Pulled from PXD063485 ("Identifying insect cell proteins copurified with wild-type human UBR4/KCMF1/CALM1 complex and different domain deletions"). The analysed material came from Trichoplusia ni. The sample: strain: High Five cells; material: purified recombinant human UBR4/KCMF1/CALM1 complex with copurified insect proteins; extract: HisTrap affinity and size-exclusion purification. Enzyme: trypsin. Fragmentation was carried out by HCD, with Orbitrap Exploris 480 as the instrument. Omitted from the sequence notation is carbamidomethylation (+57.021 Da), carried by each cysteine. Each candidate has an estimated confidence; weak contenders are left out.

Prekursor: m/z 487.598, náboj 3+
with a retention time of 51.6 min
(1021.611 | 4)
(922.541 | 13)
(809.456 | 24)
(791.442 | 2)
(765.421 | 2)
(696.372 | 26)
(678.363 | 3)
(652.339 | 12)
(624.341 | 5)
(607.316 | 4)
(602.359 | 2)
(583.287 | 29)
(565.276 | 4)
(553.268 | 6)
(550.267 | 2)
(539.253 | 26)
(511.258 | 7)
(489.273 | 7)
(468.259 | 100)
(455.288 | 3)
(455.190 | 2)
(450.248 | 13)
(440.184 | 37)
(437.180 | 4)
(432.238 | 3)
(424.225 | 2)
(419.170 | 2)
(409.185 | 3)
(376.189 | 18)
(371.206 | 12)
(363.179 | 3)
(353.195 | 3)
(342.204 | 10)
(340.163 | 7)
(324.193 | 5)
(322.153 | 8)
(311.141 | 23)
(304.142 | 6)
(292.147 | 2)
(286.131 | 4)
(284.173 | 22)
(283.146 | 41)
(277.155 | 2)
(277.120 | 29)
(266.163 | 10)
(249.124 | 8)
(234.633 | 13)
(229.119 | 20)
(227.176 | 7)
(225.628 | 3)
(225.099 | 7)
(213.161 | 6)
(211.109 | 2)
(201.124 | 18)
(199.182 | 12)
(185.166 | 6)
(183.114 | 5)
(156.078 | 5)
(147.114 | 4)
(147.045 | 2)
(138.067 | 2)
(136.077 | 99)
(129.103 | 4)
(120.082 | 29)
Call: YFEVILIDPSHK (firm)
PTMs: none
Formula: C70H105N15O19
Theoretical neutral mass: 1459.7711 Da
Explained intensity: 93%
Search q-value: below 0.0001
Peak annotations: 120.082 imm. F; 129.103 y1-H2O; 136.077 imm. Y; 147.114 y1; 185.166 internal VI-CO; 199.182 internal IL-CO; 201.124 internal EV-CO; 211.109 internal EV-H2O; 213.161 internal VI; 225.099 internal SH; 225.628 y4-H2O 2+; 227.176 internal IL; 229.119 internal EV; 234.633 y4 2+; 249.124 internal FE-CO; 266.163 y2-H2O; 277.120 internal FE; 283.146 a2; 284.173 y2; 292.147 y5 2+; 304.142 internal PSH-H2O; 311.141 b2; 322.153 internal PSH; 324.193 internal EVI-H2O; 342.204 internal EVI; 353.195 y3-H2O; 371.206 y3; 376.189 internal FEV; 437.180 internal DPSH; 440.184 b3; 450.248 y4-H2O; 455.288 internal EVIL; 468.259 y4; 489.273 internal FEVI; 511.258 a4; 539.253 b4; 565.276 y5-H2O; 583.287 y5; 624.341 a5; 652.339 b5; 678.363 y6-H2O; 696.372 y6; 765.421 b6; 791.442 y7-H2O; 809.456 y7; 922.541 y8; 1021.611 y9